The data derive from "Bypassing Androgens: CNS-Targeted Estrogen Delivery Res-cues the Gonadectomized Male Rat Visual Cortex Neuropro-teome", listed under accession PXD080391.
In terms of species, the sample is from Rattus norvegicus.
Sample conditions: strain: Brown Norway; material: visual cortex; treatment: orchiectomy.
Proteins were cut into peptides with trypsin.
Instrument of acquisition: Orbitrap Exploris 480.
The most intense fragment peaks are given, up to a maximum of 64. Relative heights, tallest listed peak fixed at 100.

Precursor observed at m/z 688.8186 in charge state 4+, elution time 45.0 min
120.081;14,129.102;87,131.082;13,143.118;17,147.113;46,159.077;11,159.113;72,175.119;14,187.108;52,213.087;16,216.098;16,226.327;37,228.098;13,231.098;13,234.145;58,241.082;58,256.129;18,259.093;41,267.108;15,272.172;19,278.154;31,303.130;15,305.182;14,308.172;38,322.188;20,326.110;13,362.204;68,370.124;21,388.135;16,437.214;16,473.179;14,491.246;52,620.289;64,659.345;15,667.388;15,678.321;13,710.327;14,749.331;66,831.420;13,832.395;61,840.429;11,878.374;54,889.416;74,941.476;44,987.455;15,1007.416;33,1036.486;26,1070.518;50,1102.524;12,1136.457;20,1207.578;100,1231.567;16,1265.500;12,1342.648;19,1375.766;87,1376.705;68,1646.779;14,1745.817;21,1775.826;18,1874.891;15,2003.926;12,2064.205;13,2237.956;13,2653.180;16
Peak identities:
147.113,y(1) +K
234.145,y(2) +S
305.182,y(3) +A
362.204,y(4) +G
491.246,y(5) +E
620.289,y(6) +E
749.331,y(7) +E
878.374,y(8) +E
1007.416,y(9) +E
1136.457,y(10) +E
1265.500,y(11) +E
2653.180,y(24)
187.108,b(2) +VS
1874.891,b(17)
2003.926,b(18) +E
129.102,y(1)-H2O
256.129,b(3)-H2O
159.113,a(2)
216.098,SAG internal
303.130,SSAG internal
370.124,EEE-H2O internal
388.135,EEE internal
Peptide call: VSSAGLSLKKEEEEEEEEEEEGASK [very high]
Modifications: none
Chemical formula: C112H182N28O52
Calculated mass: 2751.2458 Da
Error: -0.2 ppm
Explained intensity: 42%
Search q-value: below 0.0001
Protein's organism: Rattus norvegicus
Order not shown by the fragments: S3-E14
Looks chimeric with: GIHETTFNSIMK (2+, m/z 689.34): y(2) 278.154, b(3) 308.172, b(4) 437.214, y(7) 840.429, y(8) 941.476, b(9) 987.455, y(9) 1070.518, y(10) 1207.578